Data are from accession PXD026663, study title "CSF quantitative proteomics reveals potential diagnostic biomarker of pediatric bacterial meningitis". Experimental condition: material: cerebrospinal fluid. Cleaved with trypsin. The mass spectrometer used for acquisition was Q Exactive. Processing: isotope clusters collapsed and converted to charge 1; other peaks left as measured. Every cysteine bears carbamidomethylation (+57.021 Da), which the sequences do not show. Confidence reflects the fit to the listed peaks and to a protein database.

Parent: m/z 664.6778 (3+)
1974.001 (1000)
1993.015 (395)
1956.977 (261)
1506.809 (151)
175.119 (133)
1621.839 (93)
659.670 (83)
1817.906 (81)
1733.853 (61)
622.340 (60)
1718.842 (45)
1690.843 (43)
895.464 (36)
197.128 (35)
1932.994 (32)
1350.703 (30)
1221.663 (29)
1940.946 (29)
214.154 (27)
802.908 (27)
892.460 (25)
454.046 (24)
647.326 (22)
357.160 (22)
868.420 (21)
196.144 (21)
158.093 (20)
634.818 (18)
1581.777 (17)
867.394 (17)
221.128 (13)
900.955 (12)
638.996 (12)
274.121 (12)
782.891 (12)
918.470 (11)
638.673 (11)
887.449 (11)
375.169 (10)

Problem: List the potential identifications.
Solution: {"QLEDRENVVMRPNHVR": "very strong"}

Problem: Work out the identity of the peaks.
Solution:
m/z 1506.809: y12
m/z 175.119: y1
m/z 1621.839: y13
m/z 1817.906: b15
m/z 1733.853: y14-NH3
m/z 622.340: y5
m/z 1718.842: b14
m/z 1690.843: a14
m/z 1350.703: y11
m/z 1221.663: y10
m/z 214.154: a2
m/z 802.908: y13-NH3(2+)
m/z 892.460: y7-NH3
m/z 158.093: y1-NH3
m/z 1581.777: b13
m/z 867.394: b7-H2O

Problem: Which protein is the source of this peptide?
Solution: WAP, Kazal, immunoglobulin, Kunitz and NTR domain-containing protein 2 (WFIKKN2, Q8TEU8), residues 246 to 261.

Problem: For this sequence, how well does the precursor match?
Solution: Compared with the calculated m/z (664.6779), the error amounts to -0.2 ppm.

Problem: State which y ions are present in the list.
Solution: y1, y5, y10, y11, y12 and y13.